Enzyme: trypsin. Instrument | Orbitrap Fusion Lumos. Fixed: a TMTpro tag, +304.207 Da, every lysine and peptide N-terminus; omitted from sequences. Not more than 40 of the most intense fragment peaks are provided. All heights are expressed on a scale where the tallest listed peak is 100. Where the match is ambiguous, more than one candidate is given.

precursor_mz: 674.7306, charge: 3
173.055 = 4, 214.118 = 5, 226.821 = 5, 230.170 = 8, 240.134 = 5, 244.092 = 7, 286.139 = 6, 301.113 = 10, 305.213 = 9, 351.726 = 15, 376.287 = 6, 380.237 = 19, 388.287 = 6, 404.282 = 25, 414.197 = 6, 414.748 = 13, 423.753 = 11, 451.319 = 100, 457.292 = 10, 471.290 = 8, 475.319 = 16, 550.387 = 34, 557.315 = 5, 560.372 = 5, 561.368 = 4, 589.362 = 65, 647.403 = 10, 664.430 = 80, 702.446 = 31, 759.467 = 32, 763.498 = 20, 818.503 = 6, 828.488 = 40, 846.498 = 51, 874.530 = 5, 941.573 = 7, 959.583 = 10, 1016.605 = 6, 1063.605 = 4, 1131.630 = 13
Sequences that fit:
#1 VANLGSLGDQVNVK (0.99)
Modified residues: only the fixed ones | Chemical formula: C76[13C]14H154N20[15N]4O27 | Intensity explained: 85% | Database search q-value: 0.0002
Ion assignments:
173.055	int GD
214.118	int VN
244.092	int DQ
286.139	int LGD
301.113	int GDQ
305.213	intact tag
376.287	a1
404.282	b1
414.197	int LGDQ
451.319	y1
475.319	b2
550.387	y2
561.368	a3
589.362	b3
647.403	y3-NH3
664.430	y3
702.446	b4
759.467	b5
763.498	y4
818.503	a6
828.488	b6-H2O
846.498	b6
874.530	y5-NH3
941.573	b7-H2O
959.583	b7
1016.605	b8
1063.605	y7
1131.630	b9